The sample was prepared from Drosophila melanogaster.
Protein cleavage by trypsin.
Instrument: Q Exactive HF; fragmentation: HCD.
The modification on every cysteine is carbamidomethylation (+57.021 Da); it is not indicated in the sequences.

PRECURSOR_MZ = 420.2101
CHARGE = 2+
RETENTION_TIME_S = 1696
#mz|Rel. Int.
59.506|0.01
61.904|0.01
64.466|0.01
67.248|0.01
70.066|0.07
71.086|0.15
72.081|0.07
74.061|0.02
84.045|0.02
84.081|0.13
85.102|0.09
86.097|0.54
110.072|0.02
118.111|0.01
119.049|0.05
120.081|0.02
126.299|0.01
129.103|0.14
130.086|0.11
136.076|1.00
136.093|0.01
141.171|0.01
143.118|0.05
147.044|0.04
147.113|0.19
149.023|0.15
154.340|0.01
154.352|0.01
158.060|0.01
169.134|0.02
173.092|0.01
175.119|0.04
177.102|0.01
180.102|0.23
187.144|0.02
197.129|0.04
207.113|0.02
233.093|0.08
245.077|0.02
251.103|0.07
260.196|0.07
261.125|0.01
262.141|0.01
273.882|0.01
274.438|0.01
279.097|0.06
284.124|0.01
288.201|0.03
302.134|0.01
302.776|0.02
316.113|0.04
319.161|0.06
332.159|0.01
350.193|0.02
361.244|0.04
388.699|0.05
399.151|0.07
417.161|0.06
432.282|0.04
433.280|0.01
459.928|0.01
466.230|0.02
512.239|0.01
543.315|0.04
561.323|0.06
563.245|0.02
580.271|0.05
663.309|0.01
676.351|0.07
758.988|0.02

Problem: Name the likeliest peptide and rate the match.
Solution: YDEATIK, probability 0.99

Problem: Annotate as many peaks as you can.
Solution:
m/z 74.061: immonium T
m/z 84.045: immonium E-H2O
m/z 84.081: immonium K-NH3
m/z 86.097: immonium L/I
m/z 129.103: y1-H2O
m/z 130.086: y1-NH3
m/z 136.076: immonium Y
m/z 147.113: y1
m/z 173.092: int AT
m/z 245.077: int DE
m/z 251.103: a2
m/z 260.196: y2
m/z 279.097: b2
m/z 284.124: int EAT-H2O
m/z 302.134: int EAT
m/z 316.113: int DEA
m/z 361.244: y3
m/z 417.161: int DEAT
m/z 432.282: y4
m/z 543.315: y5-H2O
m/z 561.323: y5
m/z 676.351: y6